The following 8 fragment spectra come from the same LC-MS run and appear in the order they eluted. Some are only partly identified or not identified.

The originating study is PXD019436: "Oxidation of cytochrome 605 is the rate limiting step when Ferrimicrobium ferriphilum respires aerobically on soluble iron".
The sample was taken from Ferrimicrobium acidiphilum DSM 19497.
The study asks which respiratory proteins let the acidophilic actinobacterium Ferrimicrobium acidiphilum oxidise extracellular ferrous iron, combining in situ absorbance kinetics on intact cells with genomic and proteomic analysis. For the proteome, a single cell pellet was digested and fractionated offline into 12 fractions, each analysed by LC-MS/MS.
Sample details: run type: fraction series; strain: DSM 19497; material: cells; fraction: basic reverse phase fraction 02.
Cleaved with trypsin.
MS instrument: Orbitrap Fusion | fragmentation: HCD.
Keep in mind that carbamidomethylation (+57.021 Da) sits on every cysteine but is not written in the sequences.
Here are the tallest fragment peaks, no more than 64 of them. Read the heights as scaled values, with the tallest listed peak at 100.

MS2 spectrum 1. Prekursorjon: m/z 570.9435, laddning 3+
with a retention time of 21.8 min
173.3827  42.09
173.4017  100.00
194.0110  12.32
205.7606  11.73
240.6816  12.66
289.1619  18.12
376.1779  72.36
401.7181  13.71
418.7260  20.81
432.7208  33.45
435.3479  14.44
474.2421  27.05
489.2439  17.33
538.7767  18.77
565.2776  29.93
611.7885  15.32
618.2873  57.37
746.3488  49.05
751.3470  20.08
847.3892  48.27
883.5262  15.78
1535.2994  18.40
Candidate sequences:
1. AREHAAN[+0.9840]LTQQ[+0.9840]AENR (high)
Chemical formula: C68H111N25O27
Peak annotations: [(289.1619, "y2"), (376.1779, "b7^2"), (432.7208, "b8^2"), (474.2421, "b9-H2O^2"), (489.2439, "y4"), (565.2776, "b5"), (611.7885, "b11^2"), (618.2873, "y5"), (746.3488, "y6"), (751.3470, "b7"), (847.3892, "y7")]

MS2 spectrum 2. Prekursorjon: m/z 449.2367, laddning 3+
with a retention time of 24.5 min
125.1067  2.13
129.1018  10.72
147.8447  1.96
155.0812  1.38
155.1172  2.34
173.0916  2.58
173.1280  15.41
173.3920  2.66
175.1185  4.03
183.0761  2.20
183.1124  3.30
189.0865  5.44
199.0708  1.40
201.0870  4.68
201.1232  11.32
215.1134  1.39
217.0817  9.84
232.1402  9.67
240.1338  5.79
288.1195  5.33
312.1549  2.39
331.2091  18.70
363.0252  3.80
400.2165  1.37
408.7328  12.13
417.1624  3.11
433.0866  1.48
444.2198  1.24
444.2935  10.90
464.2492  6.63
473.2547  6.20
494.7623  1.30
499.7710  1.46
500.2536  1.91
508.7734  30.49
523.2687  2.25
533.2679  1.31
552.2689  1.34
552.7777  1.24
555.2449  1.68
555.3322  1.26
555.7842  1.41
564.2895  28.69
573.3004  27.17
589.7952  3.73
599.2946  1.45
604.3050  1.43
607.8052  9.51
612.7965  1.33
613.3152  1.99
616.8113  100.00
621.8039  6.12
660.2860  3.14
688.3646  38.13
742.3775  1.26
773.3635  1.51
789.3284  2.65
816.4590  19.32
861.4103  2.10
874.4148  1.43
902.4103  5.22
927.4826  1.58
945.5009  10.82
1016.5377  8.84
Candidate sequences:
1. LSEAEKDEIVGR (very high)
Chemical formula: C56H96N16O22; Cleavage: one end was not made by the enzyme
Peak annotations: [(173.0916, "EA-CO internal"), (173.1280, "a2"), (175.1185, "y1"), (183.0761, "EA-H2O internal"), (183.1124, "b2-H2O"), (189.0865, "SE-CO internal"), (199.0708, "SE-H2O internal"), (201.0870, "EA internal"), (201.1232, "b2"), (215.1134, "y2-NH3"), (217.0817, "SE internal"), (232.1402, "y2"), (288.1195, "SEA internal"), (312.1549, "b3-H2O"), (331.2091, "y3"), (400.2165, "y7-NH3^2"), (408.7328, "y7^2"), (417.1624, "SEAE internal"), (444.2935, "y4"), (464.2492, "y8-H2O^2"), (473.2547, "y8^2"), (499.7710, "y9-H2O^2"), (508.7734, "y9^2"), (564.2895, "y10-H2O^2"), (607.8052, "y11-H2O^2"), (616.8113, "y11^2"), (688.3646, "y6"), (773.3635, "b7"), (816.4590, "y7"), (874.4148, "a8"), (902.4103, "b8"), (927.4826, "y8-H2O"), (945.5009, "y8"), (1016.5377, "y9")]

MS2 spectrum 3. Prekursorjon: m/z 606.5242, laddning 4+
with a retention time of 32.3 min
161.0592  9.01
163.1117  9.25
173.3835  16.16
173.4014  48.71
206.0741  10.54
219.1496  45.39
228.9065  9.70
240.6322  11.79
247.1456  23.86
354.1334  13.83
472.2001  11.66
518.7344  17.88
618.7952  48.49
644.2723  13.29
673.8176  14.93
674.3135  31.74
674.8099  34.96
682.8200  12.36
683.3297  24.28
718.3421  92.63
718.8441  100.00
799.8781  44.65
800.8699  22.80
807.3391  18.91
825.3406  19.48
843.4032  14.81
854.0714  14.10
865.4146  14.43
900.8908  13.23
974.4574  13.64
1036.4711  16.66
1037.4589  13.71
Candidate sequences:
1. FVTEM[+15.9949]NSYAQSLGLHHTHYGD (high)
Chemical formula: C106H151N29O35S; Cleavage: one end was not made by the enzyme
Peak annotations: [(219.1496, "a2"), (247.1456, "b2"), (354.1334, "y3"), (518.7344, "y9^2"), (618.7952, "y11^2"), (673.8176, "y12-H2O^2"), (674.3135, "y12-NH3^2"), (674.8099, "y12-NH3^2+i"), (682.8200, "y12^2"), (718.3421, "y13^2"), (718.8441, "y13^2+i"), (799.8781, "y14^2"), (807.3391, "b7-H2O"), (825.3406, "b7"), (843.4032, "y15^2"), (1036.4711, "y9")]

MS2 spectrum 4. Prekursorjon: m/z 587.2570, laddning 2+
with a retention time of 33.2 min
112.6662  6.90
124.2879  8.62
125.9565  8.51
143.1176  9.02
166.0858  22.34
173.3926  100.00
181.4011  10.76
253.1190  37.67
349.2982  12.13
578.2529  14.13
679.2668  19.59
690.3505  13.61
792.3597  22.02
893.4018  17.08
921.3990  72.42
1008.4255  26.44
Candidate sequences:
1. YDREDLESF (very high)
Chemical formula: C51H72N12O20; Cleavage: one end was not made by the enzyme
Peak annotations: [(166.0858, "y1"), (253.1190, "y2"), (578.2529, "prec-H2O^2"), (679.2668, "b5"), (792.3597, "b6"), (893.4018, "a7"), (921.3990, "b7"), (1008.4255, "b8")]

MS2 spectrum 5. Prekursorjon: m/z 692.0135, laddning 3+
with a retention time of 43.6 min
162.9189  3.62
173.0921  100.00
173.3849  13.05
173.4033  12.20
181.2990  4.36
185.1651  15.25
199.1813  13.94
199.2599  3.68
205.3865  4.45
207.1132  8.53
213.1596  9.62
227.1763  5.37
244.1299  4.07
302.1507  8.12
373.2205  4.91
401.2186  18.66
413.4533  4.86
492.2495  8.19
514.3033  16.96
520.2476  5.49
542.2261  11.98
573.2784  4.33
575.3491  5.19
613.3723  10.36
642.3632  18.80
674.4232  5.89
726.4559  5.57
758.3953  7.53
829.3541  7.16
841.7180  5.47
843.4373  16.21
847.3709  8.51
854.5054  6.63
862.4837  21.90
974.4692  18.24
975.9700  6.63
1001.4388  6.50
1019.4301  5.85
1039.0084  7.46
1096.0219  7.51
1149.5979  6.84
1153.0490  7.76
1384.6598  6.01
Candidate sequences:
1. VIPGFVIQGGSPTNNDFGTPG (high)
Chemical formula: C93H140N24O30; Cleavage: one end was not made by the enzyme
Peak annotations: [(173.0921, "y2"), (185.1651, "a2"), (213.1596, "b2"), (302.1507, "PGF internal"), (401.2186, "PGFV internal"), (514.3033, "b5"), (613.3723, "b6"), (642.3632, "PGFVIQ internal"), (726.4559, "b7"), (854.5054, "b8"), (1001.4388, "y10-H2O")]

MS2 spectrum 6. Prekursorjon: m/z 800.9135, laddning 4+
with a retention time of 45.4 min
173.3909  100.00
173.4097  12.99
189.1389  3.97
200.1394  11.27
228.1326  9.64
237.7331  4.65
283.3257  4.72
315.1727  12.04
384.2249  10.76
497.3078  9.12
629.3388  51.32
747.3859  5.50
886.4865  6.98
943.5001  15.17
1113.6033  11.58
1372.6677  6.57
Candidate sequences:
1. NIVGIPTTAYTESYNLSYVGIGGSIPASAQR isolated at M+1 (low)
Peak annotations: [(200.1394, "a2"), (228.1326, "b2"), (315.1727, "y6^2"), (384.2249, "b4"), (497.3078, "b5"), (629.3388, "y6"), (886.4865, "y9"), (943.5001, "y10"), (1113.6033, "y12")]

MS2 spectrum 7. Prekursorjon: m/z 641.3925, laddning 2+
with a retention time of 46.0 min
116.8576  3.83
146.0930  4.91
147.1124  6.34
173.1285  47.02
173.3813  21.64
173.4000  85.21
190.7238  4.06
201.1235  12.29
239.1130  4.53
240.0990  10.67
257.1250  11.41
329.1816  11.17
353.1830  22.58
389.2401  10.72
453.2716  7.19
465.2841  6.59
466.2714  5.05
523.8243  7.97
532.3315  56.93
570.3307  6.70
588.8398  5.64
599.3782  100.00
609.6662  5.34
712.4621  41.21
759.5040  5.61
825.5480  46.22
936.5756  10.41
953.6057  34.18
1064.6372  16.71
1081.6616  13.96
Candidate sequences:
1. SIQQLLPLLEK (very high)
Chemical formula: C59H104N14O17; Cleavage: one end was not made by the enzyme
Peak annotations: [(147.1124, "y1"), (173.1285, "a2"), (201.1235, "b2"), (257.1250, "QQ internal"), (329.1816, "b3"), (389.2401, "y3"), (453.2716, "PLLE internal"), (532.3315, "y9-H2O^2"), (570.3307, "b5"), (599.3782, "y5"), (712.4621, "y6"), (825.5480, "y7"), (936.5756, "y8-NH3"), (953.6057, "y8"), (1064.6372, "y9-NH3"), (1081.6616, "y9")]

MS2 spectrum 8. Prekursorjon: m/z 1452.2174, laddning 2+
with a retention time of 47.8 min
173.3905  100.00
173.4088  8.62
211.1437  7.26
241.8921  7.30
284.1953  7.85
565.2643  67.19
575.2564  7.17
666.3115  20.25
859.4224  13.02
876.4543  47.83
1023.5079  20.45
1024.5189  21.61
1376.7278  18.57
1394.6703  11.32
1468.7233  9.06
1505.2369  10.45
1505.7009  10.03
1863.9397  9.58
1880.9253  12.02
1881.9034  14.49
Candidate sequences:
1. VKGGTAYFAEGPGASPNYIFPLTPSTNF (low)
Peak annotations: [(211.1437, "b2-NH3"), (565.2643, "y5"), (666.3115, "y6"), (859.4224, "y8-NH3"), (876.4543, "y8"), (1023.5079, "y9"), (1024.5189, "b10"), (1880.9253, "b19")]